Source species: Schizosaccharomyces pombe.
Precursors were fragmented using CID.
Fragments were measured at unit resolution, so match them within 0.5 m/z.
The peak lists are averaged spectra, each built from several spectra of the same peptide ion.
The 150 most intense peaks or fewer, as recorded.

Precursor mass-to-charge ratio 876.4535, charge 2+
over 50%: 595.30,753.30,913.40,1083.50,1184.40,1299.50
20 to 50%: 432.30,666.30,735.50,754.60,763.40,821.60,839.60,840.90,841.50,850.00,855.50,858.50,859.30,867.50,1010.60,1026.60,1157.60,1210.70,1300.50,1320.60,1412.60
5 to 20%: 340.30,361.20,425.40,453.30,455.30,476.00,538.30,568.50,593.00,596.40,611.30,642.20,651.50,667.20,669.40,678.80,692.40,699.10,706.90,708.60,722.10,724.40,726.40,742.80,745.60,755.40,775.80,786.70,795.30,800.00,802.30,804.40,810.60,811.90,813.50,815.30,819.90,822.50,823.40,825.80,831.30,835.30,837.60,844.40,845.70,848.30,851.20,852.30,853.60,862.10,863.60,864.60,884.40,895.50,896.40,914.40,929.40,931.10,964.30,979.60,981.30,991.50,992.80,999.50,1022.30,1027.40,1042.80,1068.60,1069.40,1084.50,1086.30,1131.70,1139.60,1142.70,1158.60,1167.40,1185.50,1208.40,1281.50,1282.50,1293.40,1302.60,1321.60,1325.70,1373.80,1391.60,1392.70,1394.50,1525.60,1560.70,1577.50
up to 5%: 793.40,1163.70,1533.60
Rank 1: ILLIDTGLC(cam)SAYAGER
How sure: 0.99
Other possibilities: n/a
Theoretical neutral mass: 1750.8924 Da
Matched intensity: 49%
Fragment annotation:
m/z 361.20: y3+ +GER
m/z 432.30: y4+ +A
m/z 595.30: y5+ +Y
m/z 666.30: y6+ +A
m/z 753.30: y7+ +S
m/z 913.40: y8+ +C(cam)
m/z 1083.50: y10+ +GL
m/z 1184.40: y11+ +T
m/z 593.00: y11++
m/z 1299.50: y12+ +D
m/z 1412.60: y13+ +I
m/z 706.90: y13++
m/z 1525.60: y14+ +L
m/z 763.40: y14++
m/z 819.90: y15++ +L
m/z 340.30: b3+ +ILL
m/z 453.30: b4+ +I
m/z 568.50: b5+ +D
m/z 669.40: b6+ +T
m/z 726.40: b7+ +G
m/z 839.60: b8+ +L
m/z 999.50: b9+ +C(cam)
m/z 1157.60: b11+ +SA
m/z 1320.60: b12+ +Y
m/z 895.50: y8-H2O+
m/z 1281.50: y12-H2O+
m/z 1394.50: y13-H2O+
m/z 1068.60: b10-H2O+
m/z 1139.60: b11-H2O+
m/z 1302.60: b12-H2O+
m/z 425.40: a4+
m/z 867.50: precursor-H2O++
m/z 596.40: y5+ isotope
m/z 667.20: y6+ isotope
m/z 914.40: y8+ isotope
m/z 1069.40: b10-H2O+ isotope
m/z 1084.50: y10+ isotope
m/z 1158.60: b11+ isotope
m/z 1185.50: y11+ isotope
m/z 1300.50: y12+ isotope
m/z 1321.60: b12+ isotope